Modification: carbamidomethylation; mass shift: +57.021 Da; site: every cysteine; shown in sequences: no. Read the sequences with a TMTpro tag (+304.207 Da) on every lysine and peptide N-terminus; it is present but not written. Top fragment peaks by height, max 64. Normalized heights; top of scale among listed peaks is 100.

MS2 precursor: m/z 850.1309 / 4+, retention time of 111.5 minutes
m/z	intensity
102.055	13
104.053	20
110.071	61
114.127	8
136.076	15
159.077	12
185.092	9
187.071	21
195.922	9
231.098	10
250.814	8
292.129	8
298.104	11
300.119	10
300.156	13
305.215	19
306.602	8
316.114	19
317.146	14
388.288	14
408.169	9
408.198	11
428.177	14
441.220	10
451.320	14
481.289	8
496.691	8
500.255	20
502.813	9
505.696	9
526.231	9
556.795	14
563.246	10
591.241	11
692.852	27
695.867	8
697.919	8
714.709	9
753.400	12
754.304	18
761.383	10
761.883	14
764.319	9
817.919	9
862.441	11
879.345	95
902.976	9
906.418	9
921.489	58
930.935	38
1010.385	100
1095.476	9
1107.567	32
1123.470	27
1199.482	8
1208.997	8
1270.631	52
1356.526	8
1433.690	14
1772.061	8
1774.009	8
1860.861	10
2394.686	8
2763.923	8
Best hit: SY(ph)EDMIGEEVPSDQYYWAPLAQHER 90%
Modified residues: phosphorylation on Y2; Chemical formula: C142[13C]7H215N34[15N]2O51PS; Calculated monoisotopic mass: 3396.4971 Da; Precursor mass error: -0.8 ppm; Protein match: Catenin delta-1 (CTNND1, O60716); Residues: 320-344; Organism: Homo sapiens; Order not fixed by the main ion series: S1-E3, G7-V10, P11-Q14, A18-P19, L20-Q22, H23-R25
Assigned peaks: 441.220 [y3]; 753.400 [y6]; 921.489 [y8]; 1107.567 [y9]; 1270.631 [y10]; 1433.690 [y11]; 1860.861 [y15]; 930.935 [y15(2+)]; 764.319 [b3]; 879.345 [b4]; 1010.385 [b5]; 1123.470 [b6]; 1095.476 [a6]; 159.077 [internal GE-CO]; 185.092 [internal PS]; 187.071 [internal GE]; 292.129 [internal QY]; 298.104 [internal GEE-H2O]; 300.119 [internal PSD]; 300.156 [internal IGE]; 316.114 [internal GEE]; 428.177 [internal PSDQ]; 591.241 [internal PSDQY]; 754.304 [internal PSDQYY]; 102.055 [imm. E]; 104.053 [imm. M]; 110.071 [imm. H]; 136.076 [imm. Y]; 305.215 [whole tag]

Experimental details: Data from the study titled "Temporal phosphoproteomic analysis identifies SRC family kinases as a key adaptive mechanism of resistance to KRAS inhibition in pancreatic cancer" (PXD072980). The biological source of the sample is Homo sapiens. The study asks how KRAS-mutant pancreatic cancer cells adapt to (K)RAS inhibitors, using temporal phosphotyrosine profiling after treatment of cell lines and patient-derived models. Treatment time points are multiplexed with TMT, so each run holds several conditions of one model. Recorded for this sample: strain: SU.86.86; material: pancreatic cancer cells. Cleavage enzyme: trypsin. Mass spectrometer Orbitrap Exploris 480, fragmentation HCD.